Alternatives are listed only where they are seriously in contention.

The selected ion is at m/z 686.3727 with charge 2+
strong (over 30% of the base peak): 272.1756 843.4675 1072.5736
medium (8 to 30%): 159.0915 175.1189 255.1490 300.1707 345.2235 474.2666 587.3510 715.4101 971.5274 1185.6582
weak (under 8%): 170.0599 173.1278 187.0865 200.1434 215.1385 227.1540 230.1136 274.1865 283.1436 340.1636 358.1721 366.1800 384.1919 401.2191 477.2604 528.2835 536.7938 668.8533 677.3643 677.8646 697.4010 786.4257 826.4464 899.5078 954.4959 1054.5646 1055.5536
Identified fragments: y1 (175.12), y2 (274.19), y3 (345.22), y4 (474.27), y5 (587.35), y6 (715.41), y7 (843.47), y8 (971.53), y9 (1072.57), y9(2+) (536.79), y10 (1185.66), b2 (300.17), b3 (401.22), y6-18 (697.40), y7-17 (826.45), y8-17 (954.50), y8-18(2+) (477.26), y9-18 (1054.56), y9-17 (1055.55), a2 (272.18), precursor-18(2+) (677.36), precursor-17(2+) (677.86), IT internal (215.14), TQ internal (230.11), TQQ-18 internal (340.16), TQQ internal (358.17), imm(W) (159.09)
Top hit: WITQQQIEAVR, confident
Monoisotopic mass: 1370.7306 Da | Error: +0.1 ppm | Share of listed intensity explained: 86% | Bond coverage: 10 of 10 | Protein match: Large ribosomal subunit protein uL16 (rplP, O66438) | Protein positions: 42-52 | Organism: Aquifex aeolicus | Termini: one end was not made by the enzyme | Order not fixed by the main ion series: none

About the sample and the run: Source organism: Aquifex aeolicus. The sample: strain: VF5; material: cells; medium: SME mineral medium with thiosulfate under H2/CO2; time: late exponential phase; extract: total protein extract (5% SDS), S-Trap digestion. Digested with trypsin. The instrument in this experiment was Q Exactive; ions were fragmented by HCD.